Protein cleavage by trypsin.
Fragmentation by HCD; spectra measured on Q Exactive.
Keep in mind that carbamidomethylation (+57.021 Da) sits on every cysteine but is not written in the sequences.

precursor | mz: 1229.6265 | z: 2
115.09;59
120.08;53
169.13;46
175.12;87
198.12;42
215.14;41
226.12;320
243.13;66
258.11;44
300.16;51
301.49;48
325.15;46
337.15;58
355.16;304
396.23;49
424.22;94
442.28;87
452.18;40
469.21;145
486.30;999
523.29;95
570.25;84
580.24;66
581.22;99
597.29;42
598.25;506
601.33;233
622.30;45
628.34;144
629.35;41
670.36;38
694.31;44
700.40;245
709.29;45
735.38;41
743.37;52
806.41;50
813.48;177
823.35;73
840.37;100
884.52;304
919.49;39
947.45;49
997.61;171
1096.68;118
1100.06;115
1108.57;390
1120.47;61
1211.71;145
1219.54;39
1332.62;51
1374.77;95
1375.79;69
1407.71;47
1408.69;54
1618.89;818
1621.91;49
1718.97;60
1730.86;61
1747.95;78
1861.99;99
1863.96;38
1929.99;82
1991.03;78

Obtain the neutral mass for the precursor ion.
2457.238 Da. Working: subtract the proton mass 1.00728 from the m/z, then multiply by 2.

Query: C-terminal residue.
R = arginine.

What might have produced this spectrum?
IEPQENEPFYDVIAIVDPLTR (confident)

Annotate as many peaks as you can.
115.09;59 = ?
120.08;53 = immonium F
169.13;46 = ?
175.12;87 = y1
198.12;42 = int. PQ-CO
215.14;41 = a2
226.12;320 = int. PQ
243.13;66 = b2
258.11;44 = int. QE
300.16;51 = ?
301.49;48 = ?
325.15;46 = ?
337.15;58 = int. EPQ-H2O
355.16;304 = int. EPQ
396.23;49 = ?
424.22;94 = ?
442.28;87 = ?
452.18;40 = ?
469.21;145 = int. PQEN
486.30;999 = y4
523.29;95 = ?
570.25;84 = ?
580.24;66 = ?
581.22;99 = ?
597.29;42 = b5
598.25;506 = int. PQENE
601.33;233 = y5
622.30;45 = ?
628.34;144 = ?
629.35;41 = ?
670.36;38 = ?
694.31;44 = b6-NH3
700.40;245 = y6
709.29;45 = ?
735.38;41 = ?
743.37;52 = ?
806.41;50 = ?
813.48;177 = y7
823.35;73 = b7-NH3
840.37;100 = b7
884.52;304 = y8
919.49;39 = ?
947.45;49 = ?
997.61;171 = y9
1096.68;118 = y10
1100.06;115 = y19-NH3++
1108.57;390 = y19++
1120.47;61 = ?
1211.71;145 = y11
1219.54;39 = ?
1332.62;51 = ?
1374.77;95 = y12
1375.79;69 = ?
1407.71;47 = ?
1408.69;54 = ?
1618.89;818 = y14
1621.91;49 = ?
1718.97;60 = ?
1730.86;61 = ?
1747.95;78 = y15
1861.99;99 = y16
1863.96;38 = ?
1929.99;82 = ?
1991.03;78 = y17

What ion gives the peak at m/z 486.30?
m/z 486.30 is due to y4, that is, the last 4 residues (PLTR), charge 1+.

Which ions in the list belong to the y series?
y1, y4, y5, y6, y7, y8, y9, y10, y11, y12, y14, y15, y16, y17 and y19.

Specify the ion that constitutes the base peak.
The ion at m/z 486.30 is y4, corresponding to the last 4 residues (PLTR), charge 1+.

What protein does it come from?
UDP-glucose ceramide glucosyltransferase-like 1 (UGGT2, A0A8V0XQS7, Gallus gallus), residues 999 to 1019.